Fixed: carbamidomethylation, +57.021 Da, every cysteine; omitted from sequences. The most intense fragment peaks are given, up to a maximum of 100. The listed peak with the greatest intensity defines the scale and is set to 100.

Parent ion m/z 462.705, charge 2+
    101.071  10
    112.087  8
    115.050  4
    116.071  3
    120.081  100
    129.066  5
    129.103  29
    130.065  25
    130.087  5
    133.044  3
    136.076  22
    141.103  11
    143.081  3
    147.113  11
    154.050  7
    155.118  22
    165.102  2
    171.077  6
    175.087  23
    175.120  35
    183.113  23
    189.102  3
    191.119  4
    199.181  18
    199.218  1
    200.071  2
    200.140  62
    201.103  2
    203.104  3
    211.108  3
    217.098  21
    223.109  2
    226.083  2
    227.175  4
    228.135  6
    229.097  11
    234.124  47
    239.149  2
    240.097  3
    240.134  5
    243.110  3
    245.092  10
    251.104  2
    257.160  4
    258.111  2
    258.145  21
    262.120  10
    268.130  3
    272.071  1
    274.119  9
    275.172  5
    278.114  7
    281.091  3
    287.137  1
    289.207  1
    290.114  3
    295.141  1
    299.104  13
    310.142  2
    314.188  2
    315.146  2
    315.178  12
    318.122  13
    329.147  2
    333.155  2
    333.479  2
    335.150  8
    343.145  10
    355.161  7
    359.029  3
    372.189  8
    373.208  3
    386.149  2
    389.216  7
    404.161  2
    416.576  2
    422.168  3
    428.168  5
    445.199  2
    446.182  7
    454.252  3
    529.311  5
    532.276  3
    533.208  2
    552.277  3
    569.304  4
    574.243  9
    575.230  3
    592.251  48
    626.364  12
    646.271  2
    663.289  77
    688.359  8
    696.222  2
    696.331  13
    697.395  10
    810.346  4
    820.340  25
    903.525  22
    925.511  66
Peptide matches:
1) NFAEQCR, 99%
Mods: only the fixed ones
Molecular formula: C37H57N13O13S
Monoisotopic mass: 923.3920 Da
Explained intensity: 37%
Cleavages seen: 4 of 6
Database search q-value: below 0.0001
Measured neutral mass: 923.395 Da
Order taken from the database: N1-F2, E4-Q5
Assigned peaks: 101.071 imm(Q) | 112.087 imm(R-NH3) | 120.081 imm(F) | 133.044 imm(C(cam)) | 175.120 y1 | 234.124 a2 | 245.092 b2-NH3 | 262.120 b2 | 315.146 b3-H2O | 318.122 y2-NH3 | 329.147 internal AEQ | 333.155 b3 | 335.150 y2 | 445.199 y3-H2O | 446.182 y3-NH3 | 574.243 y4-H2O | 575.230 y4-NH3 | 592.251 y4 | 663.289 y5
Probable second peptide in the scan: NLGSYNQK/2 at m/z 462.24, with 147.113 y1 | 228.135 b2 | 275.172 y2 | 372.189 b4 | 389.216 y3 | 552.277 y4 | 696.331 y6

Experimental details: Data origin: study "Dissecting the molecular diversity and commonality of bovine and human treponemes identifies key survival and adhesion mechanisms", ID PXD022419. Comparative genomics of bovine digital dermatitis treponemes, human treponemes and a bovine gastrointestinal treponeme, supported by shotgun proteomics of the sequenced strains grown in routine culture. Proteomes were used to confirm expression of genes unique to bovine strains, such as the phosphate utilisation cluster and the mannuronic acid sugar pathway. Proteolytic enzyme: trypsin. Recorded on Q Exactive.